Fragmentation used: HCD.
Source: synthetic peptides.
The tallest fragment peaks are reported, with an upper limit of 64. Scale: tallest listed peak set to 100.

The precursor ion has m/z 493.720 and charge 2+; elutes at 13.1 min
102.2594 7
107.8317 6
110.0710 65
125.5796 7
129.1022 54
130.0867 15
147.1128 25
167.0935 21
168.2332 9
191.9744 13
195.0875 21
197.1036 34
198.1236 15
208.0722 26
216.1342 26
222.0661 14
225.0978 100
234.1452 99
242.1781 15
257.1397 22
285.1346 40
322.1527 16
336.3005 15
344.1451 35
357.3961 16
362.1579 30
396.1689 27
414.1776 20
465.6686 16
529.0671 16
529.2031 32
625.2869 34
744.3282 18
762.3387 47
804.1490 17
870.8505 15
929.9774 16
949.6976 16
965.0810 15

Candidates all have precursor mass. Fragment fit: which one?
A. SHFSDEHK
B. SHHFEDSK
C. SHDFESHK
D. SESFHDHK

Selected: B, SHHFEDSK. Looking at matched b and y ions, we get 3 for A, 6 for B, 3 for C and 1 for D.

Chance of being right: 0.95
Identified fragments: 110.0710 Imm-H, 129.1022 y1-H2O, 130.0867 y1-NH3, 147.1128 y1, 197.1036 a2, 216.1342 y2-H2O, 225.0978 b2, 234.1452 y2, 257.1397 int HF-CO, 285.1346 int HF, 344.1451 b3-H2O, 362.1579 b3, 396.1689 int HFE-H2O, 414.1776 int HFE, 529.2031 int HFED, 625.2869 y5, 744.3282 y6-H2O, 762.3387 y6